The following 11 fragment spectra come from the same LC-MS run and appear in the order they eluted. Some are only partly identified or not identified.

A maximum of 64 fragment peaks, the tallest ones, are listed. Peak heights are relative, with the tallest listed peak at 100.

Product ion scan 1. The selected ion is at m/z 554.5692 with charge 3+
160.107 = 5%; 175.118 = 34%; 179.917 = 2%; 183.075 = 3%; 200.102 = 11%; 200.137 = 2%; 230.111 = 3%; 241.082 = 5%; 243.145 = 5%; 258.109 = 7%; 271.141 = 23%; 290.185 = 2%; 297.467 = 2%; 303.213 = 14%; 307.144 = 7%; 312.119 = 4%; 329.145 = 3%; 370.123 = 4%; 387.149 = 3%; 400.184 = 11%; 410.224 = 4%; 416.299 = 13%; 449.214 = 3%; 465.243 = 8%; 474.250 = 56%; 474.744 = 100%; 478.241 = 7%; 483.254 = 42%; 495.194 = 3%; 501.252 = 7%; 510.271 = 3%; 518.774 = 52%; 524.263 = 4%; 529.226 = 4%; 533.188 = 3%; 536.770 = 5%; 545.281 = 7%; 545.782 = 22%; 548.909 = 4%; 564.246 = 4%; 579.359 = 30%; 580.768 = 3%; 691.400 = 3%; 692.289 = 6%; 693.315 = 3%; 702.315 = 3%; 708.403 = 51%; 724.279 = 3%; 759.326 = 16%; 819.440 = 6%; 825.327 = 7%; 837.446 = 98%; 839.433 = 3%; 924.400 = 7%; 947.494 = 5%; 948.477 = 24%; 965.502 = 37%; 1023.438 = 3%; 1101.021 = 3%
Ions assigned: y2 at 307.144 | y4 at 449.214 | y5 at 564.246 | y6 at 724.279 | y7 at 825.327 | y8 at 924.400 | y10^2 at 580.768 | y12^2 at 702.315 | y14^2 at 759.326 | y12-18^2 at 693.315 | precursor-17^3 at 548.909
Plausible peptides: {"GSGGNEHVVTC[Carbamidomethyl]DAAC[Carbamidomethyl]K": "fairly confident"}
Likely co-fragmented peptide: AAQEEYIKR, 2+, precursor 554.29. Ions: y1 at 175.118 | b3 at 271.141 | y2 at 303.213 | b4 at 400.184 | y3 at 416.299 | b5 at 529.226 | b6 at 692.289 | y5 at 708.403 | y6 at 837.446

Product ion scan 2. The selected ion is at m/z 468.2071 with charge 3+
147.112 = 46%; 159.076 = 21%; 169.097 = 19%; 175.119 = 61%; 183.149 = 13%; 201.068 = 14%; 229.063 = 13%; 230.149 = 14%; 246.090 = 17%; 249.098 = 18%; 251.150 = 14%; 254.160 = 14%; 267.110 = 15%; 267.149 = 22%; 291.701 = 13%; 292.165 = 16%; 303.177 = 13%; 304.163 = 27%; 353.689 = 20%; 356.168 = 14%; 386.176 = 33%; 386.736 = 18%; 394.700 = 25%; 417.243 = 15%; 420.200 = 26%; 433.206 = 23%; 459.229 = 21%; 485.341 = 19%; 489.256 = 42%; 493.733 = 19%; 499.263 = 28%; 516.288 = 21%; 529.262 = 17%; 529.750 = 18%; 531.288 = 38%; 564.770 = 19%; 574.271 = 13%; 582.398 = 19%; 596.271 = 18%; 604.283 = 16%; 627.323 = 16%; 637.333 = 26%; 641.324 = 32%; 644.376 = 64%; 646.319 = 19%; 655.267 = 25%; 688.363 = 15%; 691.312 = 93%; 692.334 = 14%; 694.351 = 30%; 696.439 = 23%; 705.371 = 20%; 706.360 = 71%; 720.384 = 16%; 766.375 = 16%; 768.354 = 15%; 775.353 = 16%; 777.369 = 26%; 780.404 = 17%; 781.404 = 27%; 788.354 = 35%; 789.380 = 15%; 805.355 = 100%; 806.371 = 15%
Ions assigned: y1 at 175.119 | y4 at 574.271 | y5^2 at 356.168 | y7^2 at 420.200 | y8^2 at 493.733 | y10^2 at 564.770
Plausible peptides: {"C[Carbamidomethyl]NAAFGAHDFHR": "fairly confident"}

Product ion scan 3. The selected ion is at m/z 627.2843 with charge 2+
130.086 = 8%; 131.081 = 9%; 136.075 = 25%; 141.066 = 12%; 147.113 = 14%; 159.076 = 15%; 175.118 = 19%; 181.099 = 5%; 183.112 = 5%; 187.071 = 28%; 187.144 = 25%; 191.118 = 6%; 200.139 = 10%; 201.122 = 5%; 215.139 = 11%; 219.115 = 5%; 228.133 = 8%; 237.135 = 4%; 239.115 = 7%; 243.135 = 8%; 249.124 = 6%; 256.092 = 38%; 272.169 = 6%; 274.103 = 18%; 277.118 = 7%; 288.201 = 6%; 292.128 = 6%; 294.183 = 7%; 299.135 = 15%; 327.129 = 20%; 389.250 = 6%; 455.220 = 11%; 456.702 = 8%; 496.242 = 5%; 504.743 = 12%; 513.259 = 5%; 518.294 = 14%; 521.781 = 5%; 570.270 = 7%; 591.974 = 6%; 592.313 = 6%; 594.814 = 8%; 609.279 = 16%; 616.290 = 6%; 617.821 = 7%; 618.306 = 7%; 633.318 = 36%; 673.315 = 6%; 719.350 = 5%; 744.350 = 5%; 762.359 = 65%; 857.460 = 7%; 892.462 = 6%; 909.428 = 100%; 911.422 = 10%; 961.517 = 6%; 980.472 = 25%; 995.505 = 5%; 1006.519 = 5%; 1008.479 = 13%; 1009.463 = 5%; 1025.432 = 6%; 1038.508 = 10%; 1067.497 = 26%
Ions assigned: y1 at 175.118 | y2 at 288.201 | y3 at 389.250 | y4 at 518.294 | y5 at 633.318 | y6 at 762.359 | y7 at 909.428 | y7^2 at 455.220 | y8 at 980.472 | y9 at 1067.497 | b2 at 187.071 | b3 at 274.103 | y5-17 at 616.290 | y6-18 at 744.350 | b3-18 at 256.092 | b4-18 at 327.129 | a2 at 159.076 | internal-TL-28 at 187.144 | internal-TL at 215.139 | internal-FE-28 at 249.124 | internal-FE at 277.118
Plausible peptides: {"ADSAFEDETLR": "confident"}

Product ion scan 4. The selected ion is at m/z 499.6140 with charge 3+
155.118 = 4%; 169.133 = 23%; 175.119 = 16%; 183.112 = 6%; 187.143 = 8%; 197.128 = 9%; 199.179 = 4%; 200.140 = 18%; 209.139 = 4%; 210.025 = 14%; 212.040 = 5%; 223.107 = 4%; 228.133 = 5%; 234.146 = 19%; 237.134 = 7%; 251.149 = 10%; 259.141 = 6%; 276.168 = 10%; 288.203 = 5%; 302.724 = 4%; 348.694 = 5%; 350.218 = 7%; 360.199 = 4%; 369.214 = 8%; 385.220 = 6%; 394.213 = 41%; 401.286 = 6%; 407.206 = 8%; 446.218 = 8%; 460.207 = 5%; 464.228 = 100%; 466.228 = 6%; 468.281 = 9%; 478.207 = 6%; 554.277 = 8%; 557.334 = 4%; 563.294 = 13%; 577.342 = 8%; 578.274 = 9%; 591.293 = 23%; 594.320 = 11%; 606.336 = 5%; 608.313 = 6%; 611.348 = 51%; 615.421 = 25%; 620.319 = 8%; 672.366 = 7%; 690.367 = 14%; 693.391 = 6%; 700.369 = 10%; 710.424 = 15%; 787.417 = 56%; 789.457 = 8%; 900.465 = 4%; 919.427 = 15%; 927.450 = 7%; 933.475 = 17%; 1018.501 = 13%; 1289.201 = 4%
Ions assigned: y2 at 234.146 | y4 at 478.207 | y5 at 591.293 | y6 at 690.367 | y7 at 787.417 | y7^2 at 394.213 | b6 at 611.348 | b7 at 710.424 | y4-18 at 460.207 | y6-18 at 672.366 | b6-17 at 594.320 | b7-17 at 693.391 | b8-18 at 789.457 | internal-PTGL at 369.214 | internal-PTGLV at 468.281 | internal-PVLED at 554.277
Plausible peptides: {"KNPTGLVPVLEDSK": "fairly confident"}

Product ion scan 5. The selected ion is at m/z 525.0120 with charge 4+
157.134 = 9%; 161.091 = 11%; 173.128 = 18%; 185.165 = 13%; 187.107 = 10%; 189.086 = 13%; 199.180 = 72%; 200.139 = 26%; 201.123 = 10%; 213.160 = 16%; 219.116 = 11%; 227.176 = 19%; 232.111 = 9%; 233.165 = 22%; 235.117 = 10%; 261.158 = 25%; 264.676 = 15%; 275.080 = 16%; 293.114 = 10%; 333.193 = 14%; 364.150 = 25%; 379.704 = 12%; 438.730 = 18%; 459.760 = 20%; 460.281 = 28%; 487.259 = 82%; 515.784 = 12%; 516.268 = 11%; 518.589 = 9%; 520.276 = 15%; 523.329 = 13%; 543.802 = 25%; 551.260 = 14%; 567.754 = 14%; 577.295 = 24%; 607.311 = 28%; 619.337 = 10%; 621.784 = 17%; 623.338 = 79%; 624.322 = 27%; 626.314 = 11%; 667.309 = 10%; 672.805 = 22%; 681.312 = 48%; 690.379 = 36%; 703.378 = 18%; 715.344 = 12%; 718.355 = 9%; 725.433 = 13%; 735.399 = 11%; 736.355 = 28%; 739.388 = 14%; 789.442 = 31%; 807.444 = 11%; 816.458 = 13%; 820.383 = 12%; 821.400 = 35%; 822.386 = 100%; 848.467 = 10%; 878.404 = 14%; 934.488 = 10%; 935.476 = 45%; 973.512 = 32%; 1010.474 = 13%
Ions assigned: y4 at 460.281 | y5 at 623.338 | y14^3 at 516.268 | y17^2 at 935.476 | b5 at 551.260 | b13^2 at 681.312 | b13-17^2 at 672.805 | a2 at 200.139
Plausible peptides: {"NLHDALSGHTSNNIYEAIK": "fairly confident"}

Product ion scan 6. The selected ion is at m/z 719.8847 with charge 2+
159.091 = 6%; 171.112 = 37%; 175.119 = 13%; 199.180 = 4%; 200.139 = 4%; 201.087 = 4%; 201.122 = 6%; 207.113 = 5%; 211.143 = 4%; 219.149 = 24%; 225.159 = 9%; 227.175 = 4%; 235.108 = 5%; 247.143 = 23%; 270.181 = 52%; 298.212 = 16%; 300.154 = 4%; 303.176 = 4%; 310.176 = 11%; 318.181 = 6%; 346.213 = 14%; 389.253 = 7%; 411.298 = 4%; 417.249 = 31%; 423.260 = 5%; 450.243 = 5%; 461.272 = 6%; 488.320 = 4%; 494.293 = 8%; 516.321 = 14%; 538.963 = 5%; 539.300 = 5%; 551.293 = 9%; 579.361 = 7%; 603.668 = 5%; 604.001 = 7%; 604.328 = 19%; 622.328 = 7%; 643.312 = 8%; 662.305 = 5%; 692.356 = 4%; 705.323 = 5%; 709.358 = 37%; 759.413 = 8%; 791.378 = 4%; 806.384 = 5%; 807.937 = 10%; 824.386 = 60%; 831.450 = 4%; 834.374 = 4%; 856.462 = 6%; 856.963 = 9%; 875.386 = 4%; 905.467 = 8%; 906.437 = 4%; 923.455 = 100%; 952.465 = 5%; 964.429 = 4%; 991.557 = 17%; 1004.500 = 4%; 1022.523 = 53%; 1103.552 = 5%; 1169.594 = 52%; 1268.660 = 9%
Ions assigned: y1 at 175.119 | y2 at 303.176 | y3 at 450.243 | y4 at 551.293 | y5 at 622.328 | y6 at 709.358 | y7 at 824.386 | y8 at 923.455 | y9 at 1022.523 | y10 at 1169.594 | y11 at 1268.660 | b2 at 171.112 | b3 at 270.181 | b4 at 417.249 | b5 at 516.321 | y7-18 at 806.384 | y8-17 at 906.437 | a4 at 389.253 | a5 at 488.320 | internal-VF-28 at 219.149 | internal-VF at 247.143 | internal-VVF at 346.213
Plausible peptides: {"AVVFVVDSATFQR": "confident"}

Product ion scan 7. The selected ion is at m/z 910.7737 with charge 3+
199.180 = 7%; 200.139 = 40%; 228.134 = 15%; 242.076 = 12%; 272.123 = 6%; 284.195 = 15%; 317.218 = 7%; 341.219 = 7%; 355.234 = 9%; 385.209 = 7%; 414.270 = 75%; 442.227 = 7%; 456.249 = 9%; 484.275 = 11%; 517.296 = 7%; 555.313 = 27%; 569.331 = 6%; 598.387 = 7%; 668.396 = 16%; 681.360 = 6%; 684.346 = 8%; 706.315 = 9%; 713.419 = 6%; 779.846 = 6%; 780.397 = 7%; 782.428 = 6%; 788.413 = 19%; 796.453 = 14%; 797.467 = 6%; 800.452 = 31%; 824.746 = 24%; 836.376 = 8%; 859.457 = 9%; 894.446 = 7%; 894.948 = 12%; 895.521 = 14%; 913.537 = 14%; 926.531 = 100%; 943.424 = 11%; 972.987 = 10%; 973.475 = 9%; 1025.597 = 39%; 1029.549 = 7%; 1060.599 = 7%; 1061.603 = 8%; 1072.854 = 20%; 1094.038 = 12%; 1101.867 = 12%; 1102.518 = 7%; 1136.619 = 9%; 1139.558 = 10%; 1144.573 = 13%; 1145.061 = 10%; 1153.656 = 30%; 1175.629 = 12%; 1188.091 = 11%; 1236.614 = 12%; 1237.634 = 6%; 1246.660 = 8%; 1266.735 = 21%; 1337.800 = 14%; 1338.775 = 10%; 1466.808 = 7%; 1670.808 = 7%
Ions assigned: y3 at 317.218 | y4 at 414.270 | y6 at 598.387 | y7 at 713.419 | y8 at 800.452 | y9 at 913.537 | y10 at 1060.599 | y11 at 1175.629 | y12 at 1246.660 | y17^2 at 894.446 | b9 at 943.424 | y8-18 at 782.428 | y9-18 at 895.521 | b3-18 at 242.076 | internal-PSTNQR at 684.346 | y17^2+i at 894.948 | y10+i at 1061.603
Plausible peptides: {"GSDPSTNQRPPSEMADFLSDAIPGLK": "fairly confident"}
Likely co-fragmented peptide: ALVAEALQVPQLAAEAVK, 2+, precursor 911.03. Ions: b3 at 284.195 | b4 at 355.234 | b5 at 484.275 | y5 at 517.296 | b6 at 555.313 | b7 at 668.396 | b8 at 796.453 | y9 at 926.531 | y10 at 1025.597 | y11 at 1153.656 | y12 at 1266.735

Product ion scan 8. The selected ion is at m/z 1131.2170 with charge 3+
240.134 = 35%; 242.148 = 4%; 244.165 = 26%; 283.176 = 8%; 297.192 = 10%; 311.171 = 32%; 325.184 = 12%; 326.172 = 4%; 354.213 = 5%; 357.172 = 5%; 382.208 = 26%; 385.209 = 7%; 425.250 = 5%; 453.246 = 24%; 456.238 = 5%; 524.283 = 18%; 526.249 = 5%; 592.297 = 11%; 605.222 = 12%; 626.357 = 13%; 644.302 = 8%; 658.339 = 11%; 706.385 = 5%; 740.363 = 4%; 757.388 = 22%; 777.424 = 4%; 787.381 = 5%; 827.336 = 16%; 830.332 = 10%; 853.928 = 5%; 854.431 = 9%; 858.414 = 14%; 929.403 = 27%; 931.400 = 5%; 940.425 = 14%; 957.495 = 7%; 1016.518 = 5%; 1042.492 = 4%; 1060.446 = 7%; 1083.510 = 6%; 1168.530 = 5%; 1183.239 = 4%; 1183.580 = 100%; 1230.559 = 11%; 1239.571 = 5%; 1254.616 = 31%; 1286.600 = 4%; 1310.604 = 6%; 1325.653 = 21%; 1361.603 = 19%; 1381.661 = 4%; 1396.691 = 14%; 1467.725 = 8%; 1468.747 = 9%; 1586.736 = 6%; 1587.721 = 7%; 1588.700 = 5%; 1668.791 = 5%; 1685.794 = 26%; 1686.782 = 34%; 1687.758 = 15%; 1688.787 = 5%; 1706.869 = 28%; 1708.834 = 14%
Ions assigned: y2 at 244.165 | y6 at 658.339 | y7 at 787.381 | y8 at 858.414 | y9 at 957.495 | y11 at 1183.580 | y11^2 at 592.297 | y12 at 1254.616 | y13 at 1325.653 | y14 at 1396.691 | y15 at 1467.725 | y18 at 1706.869 | y18^2 at 853.928 | b2 at 242.148 | b3 at 357.172 | b4 at 456.238 | b6 at 626.357 | b7 at 757.388 | b8 at 854.431 | b10 at 1042.492 | b12 at 1230.559 | b13 at 1361.603 | b16 at 1586.736 | b17 at 1685.794 | b7-17 at 740.363 | internal-PAA at 240.134 | internal-PAAA at 311.171 | internal-PGAV at 325.184 | internal-PEV at 326.172 | internal-PAAAA at 382.208 | internal-DVGL at 385.209 | internal-PAAAAA at 453.246 | internal-PEVAE at 526.249 | internal-PMGGMM at 605.222
Plausible peptides: {"IQDVGLMPMGGMMPGAVPAAAAAAPEVAEGEDIPK": "confident"}

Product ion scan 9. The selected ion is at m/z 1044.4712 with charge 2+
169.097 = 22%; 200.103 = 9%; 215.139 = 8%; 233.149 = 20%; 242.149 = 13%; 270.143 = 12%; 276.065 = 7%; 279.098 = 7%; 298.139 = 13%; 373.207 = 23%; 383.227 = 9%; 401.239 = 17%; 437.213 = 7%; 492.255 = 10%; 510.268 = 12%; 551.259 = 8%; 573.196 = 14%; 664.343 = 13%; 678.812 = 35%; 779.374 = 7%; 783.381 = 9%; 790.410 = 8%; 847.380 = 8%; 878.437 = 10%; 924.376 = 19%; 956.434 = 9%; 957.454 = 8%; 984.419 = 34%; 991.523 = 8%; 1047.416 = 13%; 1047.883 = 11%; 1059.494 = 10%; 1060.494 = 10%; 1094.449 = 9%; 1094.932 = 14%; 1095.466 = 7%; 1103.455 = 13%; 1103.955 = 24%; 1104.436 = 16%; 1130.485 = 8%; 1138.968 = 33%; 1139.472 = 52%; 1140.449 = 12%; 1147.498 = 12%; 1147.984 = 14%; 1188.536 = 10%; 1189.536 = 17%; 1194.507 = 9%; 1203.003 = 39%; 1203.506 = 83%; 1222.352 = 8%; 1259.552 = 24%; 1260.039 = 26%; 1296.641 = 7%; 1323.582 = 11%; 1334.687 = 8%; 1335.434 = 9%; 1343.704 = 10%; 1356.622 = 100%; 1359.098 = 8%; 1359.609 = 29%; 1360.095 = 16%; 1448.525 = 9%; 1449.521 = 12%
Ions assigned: y8 at 924.376 | b7-17 at 790.410
Plausible peptides: {"GFVNLYLQDNPEAC[Carbamidomethyl]DYGL": "tentative"}

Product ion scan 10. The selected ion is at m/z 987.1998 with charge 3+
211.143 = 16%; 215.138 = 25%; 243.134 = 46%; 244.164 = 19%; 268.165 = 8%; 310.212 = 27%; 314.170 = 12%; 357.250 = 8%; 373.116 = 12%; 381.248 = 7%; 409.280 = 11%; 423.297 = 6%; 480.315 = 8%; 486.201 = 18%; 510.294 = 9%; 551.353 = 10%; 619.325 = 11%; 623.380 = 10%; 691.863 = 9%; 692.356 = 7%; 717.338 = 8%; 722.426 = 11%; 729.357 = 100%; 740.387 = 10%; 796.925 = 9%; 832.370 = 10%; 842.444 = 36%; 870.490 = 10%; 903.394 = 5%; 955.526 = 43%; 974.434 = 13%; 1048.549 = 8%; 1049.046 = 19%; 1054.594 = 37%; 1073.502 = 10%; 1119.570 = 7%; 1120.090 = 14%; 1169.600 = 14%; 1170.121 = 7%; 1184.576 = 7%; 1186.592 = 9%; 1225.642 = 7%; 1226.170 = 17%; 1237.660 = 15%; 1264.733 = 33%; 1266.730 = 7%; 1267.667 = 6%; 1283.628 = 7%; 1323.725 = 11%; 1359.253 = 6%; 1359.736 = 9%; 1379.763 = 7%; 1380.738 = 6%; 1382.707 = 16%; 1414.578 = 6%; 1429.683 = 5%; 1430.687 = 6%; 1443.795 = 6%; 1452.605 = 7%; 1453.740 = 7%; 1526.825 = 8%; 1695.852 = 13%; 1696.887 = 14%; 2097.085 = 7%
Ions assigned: y2 at 244.164 | y3 at 357.250 | y6 at 729.357 | y7 at 842.444 | y8 at 955.526 | y9 at 1054.594 | y11 at 1264.733 | y12 at 1379.763 | y13 at 1526.825 | y18^2 at 1048.549 | y20^2 at 1119.570 | y22^2 at 1225.642 | y24^2 at 1323.725 | y25^2 at 1359.253 | b2 at 243.134 | b3 at 314.170 | b5 at 510.294 | b6 at 623.380 | b16 at 1695.852 | a2 at 215.138 | internal-PI at 211.143 | internal-APV at 268.165 | internal-PVL at 310.212 | internal-PC[Carbamidomethyl]D at 373.116 | internal-APVL at 381.248 | internal-PVLV at 409.280 | internal-PIVL at 423.297 | internal-PVLVA at 480.315 | internal-LPC[Carbamidomethyl]D at 486.201 | internal-PVLVAA at 551.353 | internal-PHSTFF at 717.338 | y18^2+i at 1049.046
Plausible peptides: {"LEAPVLVAAPHSTFFDPIVLLPC[Carbamidomethyl]DLPK": "confident"}

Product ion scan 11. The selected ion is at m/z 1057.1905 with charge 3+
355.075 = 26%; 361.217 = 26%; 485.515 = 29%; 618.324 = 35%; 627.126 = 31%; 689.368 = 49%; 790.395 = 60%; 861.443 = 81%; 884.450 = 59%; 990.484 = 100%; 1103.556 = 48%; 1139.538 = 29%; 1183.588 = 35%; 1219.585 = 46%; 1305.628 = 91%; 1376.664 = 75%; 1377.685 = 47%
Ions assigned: y3 at 361.217 | y5 at 618.324 | y6 at 689.368 | y7 at 790.395 | y8 at 861.443 | y9 at 990.484 | y10 at 1103.556 | y12 at 1305.628 | y13 at 1376.664 | b8 at 884.450
Plausible peptides: {"ESPLVTAWPEELISQLASDIEATAEQSVR": "fairly confident"}

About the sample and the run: The sample derives from Cricetulus griseus. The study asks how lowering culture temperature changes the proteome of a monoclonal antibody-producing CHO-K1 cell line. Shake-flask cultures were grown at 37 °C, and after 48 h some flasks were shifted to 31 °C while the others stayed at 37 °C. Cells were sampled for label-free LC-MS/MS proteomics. The sample: strain: CHO-K1 (monoclonal antibody producing); material: cells; medium: SFM-II; treatment: temperature shift to 31 °C. The peptides result from digestion with trypsin. MS2 spectra: HCD, acquired on Orbitrap Eclipse.